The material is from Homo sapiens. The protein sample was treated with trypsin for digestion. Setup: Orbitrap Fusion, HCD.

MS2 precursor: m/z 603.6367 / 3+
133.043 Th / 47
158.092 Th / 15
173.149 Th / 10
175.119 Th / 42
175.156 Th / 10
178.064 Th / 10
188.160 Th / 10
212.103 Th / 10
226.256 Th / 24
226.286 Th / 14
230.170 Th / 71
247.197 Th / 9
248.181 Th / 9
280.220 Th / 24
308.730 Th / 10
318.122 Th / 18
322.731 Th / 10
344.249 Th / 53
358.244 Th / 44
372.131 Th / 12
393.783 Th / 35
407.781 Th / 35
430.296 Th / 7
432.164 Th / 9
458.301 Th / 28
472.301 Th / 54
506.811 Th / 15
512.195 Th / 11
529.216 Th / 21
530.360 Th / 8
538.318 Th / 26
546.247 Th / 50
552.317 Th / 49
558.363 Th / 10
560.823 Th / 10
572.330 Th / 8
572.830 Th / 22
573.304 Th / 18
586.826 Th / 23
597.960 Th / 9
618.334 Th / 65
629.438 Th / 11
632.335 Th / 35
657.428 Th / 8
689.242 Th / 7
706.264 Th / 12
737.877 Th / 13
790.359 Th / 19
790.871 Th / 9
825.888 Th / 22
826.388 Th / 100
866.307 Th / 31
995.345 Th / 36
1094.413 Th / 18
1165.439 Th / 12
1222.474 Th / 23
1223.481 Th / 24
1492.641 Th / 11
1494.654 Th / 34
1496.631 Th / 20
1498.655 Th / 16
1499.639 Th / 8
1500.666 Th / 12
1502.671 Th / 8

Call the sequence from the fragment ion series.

The neutral mass of the precursor (m/z 603.6367, 3+) is 1807.888 Da.

For the y series, read from the C-terminus and start from water plus a proton (19.018):
y1 175.119: +156.101 = R
y(n) 546.247: +371.128 = a gap that this step does not resolve
y(n) 706.264: +160.017 = C(+57.02)
y(n) 866.307: +160.043 = C(+57.02)
y(n) 995.345: +129.038 = E
y(n) 1094.413: +99.068 = V
y(n) 1165.439: +71.026 = A
y(n) 1222.474: +57.035 = G
Delta mass, final y ion to intact peptide (MH+): 586.42 = K(+229.16) with the terminal +229.16

Result: (tmt)-K(tmt)GAVEC(cam)C(cam)<371.128>R, incomplete where a mass is shown.

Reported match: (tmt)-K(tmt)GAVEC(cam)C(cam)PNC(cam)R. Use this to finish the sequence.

371.128: PNC(cam), 371.126 by calculation
The peptide's calculated mass is 1807.890 Da.

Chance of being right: 99%
Peak labels: y1+ 175.119; y4+ 546.247; y5+ 706.264; y6+ 866.307; y7+ 995.345; y8+ 1094.413; y9+ 1165.439; y10+ 1222.474; b2++ 322.731; b3++ 358.244; b4++ 407.781; b5++ 472.301; b6++ 552.317; b7++ 632.335; b9++ 737.877; y1-NH3+ 158.092; y2-NH3+ 318.122; y3-NH3+ 432.164; y4-NH3+ 529.216; y5-NH3+ 689.242; parent-NH3+++ 597.960; int C(cam)PN 372.131; imm. C(cam) 133.043; tag ion 230.170; y10+ isotope 1223.481